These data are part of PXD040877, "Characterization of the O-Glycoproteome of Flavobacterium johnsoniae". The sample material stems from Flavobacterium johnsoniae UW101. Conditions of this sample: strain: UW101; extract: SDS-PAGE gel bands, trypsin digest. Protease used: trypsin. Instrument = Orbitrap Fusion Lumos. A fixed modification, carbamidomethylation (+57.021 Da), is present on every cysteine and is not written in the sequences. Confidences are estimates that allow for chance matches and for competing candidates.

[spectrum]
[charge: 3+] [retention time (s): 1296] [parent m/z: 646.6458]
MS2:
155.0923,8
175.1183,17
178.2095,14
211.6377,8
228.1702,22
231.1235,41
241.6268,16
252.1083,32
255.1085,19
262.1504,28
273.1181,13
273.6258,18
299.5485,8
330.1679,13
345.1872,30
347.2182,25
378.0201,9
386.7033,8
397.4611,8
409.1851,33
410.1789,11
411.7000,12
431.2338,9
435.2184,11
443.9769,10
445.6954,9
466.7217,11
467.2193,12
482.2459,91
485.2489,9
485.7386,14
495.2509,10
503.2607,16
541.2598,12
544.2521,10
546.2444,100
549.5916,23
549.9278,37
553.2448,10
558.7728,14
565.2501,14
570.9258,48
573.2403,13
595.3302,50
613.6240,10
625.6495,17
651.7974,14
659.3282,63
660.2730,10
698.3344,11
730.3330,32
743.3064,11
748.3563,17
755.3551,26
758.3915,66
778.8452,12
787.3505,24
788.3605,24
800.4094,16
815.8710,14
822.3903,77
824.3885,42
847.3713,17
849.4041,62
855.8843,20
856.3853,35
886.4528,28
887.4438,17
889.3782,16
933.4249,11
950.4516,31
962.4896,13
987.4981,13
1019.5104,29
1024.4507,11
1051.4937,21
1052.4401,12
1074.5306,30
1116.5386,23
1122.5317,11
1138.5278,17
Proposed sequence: VKHNGTYSTQYLHM[+15.9949]SR (very strong)
Precursor error: -3.0 ppm
Share of listed intensity explained: 63%
Backbone bonds with an ion: 13 of 15
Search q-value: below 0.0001
Neutral mass: 1936.916 Da
Order not fixed by the main ion series: G5-Y7
Labelled peaks:
- y4, 546.2444
- y4-CH4SO, 482.2459
- y6, 822.3903
- y6-CH4SO, 758.3915
- y5, 659.3282
- y5-CH4SO, 595.3302
- y14 3+, 570.9258
- y14 2+ 13C, 856.3853
- y3, 409.1851
- y12 2+, 730.3330
- y7, 950.4516
- y3-CH4SO, 345.1872
- y9-CH4SO, 1074.5306
- y7-CH4SO, 886.4528
- y2, 262.1504
- y13-CH4SO 2+, 755.3551
- b3-H2O, 347.2182
- y13 2+, 787.3505
- b10, 1116.5386
- b2, 228.1702
- y8, 1051.4937
- y14 2+, 855.8843
- y4 2+, 273.6258
- y9, 1138.5278
- y1, 175.1183
- y14-NH3 2+, 847.3713
- y4-CH4SO 2+, 241.6268
- b7, 800.4094
- b9-H2O 2+, 485.7386
- b10 2+, 558.7728
- y5 2+, 330.1679
- y8-CH4SO, 987.4981
- y13-NH3 2+, 778.8452
- y6 2+, 411.7000
- y7-NH3 2+, 467.2193
- y12-CH4SO 2+, 698.3344
- internal HNGT, 410.1789
- y7-NH3, 933.4249
- b8-H2O 2+, 435.2184
- y7-H2O 2+, 466.7217
- y15 3+, 613.6240
Apparently also in the isolation window: SGQGITSTEAANR (2+, m/z 646.31): b3 273.1181, y4 431.2338, y7 748.3563, y8 849.4041, y9 962.4896, y10 1019.5104